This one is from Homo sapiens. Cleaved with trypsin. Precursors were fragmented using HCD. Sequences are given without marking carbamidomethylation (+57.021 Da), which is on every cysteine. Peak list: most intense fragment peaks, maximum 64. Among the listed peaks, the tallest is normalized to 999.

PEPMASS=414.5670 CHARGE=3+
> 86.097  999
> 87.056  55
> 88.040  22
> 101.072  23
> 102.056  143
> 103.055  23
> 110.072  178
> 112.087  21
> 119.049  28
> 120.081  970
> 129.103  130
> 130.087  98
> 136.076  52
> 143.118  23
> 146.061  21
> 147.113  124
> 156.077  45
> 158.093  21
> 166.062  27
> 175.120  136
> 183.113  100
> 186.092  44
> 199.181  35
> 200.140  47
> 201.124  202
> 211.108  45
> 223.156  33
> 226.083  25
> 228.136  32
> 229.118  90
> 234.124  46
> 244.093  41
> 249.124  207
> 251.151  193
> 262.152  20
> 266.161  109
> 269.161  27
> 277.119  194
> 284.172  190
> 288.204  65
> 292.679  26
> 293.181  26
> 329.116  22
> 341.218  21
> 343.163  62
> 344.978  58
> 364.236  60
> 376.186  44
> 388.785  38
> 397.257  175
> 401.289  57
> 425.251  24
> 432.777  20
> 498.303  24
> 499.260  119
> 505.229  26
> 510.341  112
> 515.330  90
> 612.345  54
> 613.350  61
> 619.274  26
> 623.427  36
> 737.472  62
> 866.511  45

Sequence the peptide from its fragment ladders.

In neutral form, the 3+ precursor at m/z 414.5670 has a mass of 1240.679 Da.

The y ions, taken from the C-terminus, build up from water plus a proton (19.018):
y1 147.113: +128.095 = K
y2 284.172: +137.059 = H
y3 397.257: +113.085 = L/I
y4 510.341: +113.084 = L/I
y5 623.427: +113.086 = L/I
y6 737.472: +114.045 = N
y7 866.511: +129.039 = E
From: last y ion; to: whole peptide (MH+); difference: 375.18 = a gap, not read here

b series, N-terminal residue first, counted from a proton (1.007):
b2 277.119: +276.112 = a mass that would fit E + F
b3 376.186: +99.067 = V
b4 505.229: +129.043 = E
b5 619.274: +114.045 = N

From these steps alone: {276.112}VENLLLHK. L is written for L/I.

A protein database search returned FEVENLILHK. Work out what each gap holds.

FE accounts for the 276.112 gap (calc. 276.111).
The whole peptide comes to 1240.682 Da, against 1240.679 measured.

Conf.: 0.99
Fragment ions: immonium L/I = 86.097, immonium N = 87.056, immonium E = 102.056, immonium H = 110.072, immonium F = 120.081, y1-H2O+ = 129.103, y1-NH3+ = 130.087, y1+ = 147.113, internal NL-CO = 200.140, internal EV-CO = 201.124, internal EV-H2O = 211.108, internal LH-CO = 223.156, internal EN-H2O = 226.083, internal NL = 228.136, internal EV = 229.118, internal EN = 244.093, a2+ = 249.124, internal LH = 251.151, y2-H2O+ = 266.161, b2+ = 277.119, y2+ = 284.172, internal NLI = 341.218, internal VEN = 343.163, internal ILH = 364.236, b3+ = 376.186, y3+ = 397.257, y7-NH3++ = 425.251, b4+ = 505.229, y4+ = 510.341, b5+ = 619.274, y5+ = 623.427, y6+ = 737.472, y7+ = 866.511
Apparently also in the isolation window: LRNDLLNIIR (3+, m/z 413.92): y1+ = 175.120, y2+ = 288.204, y3+ = 401.289, b4+ = 499.260, y4+ = 515.330, b5+ = 612.345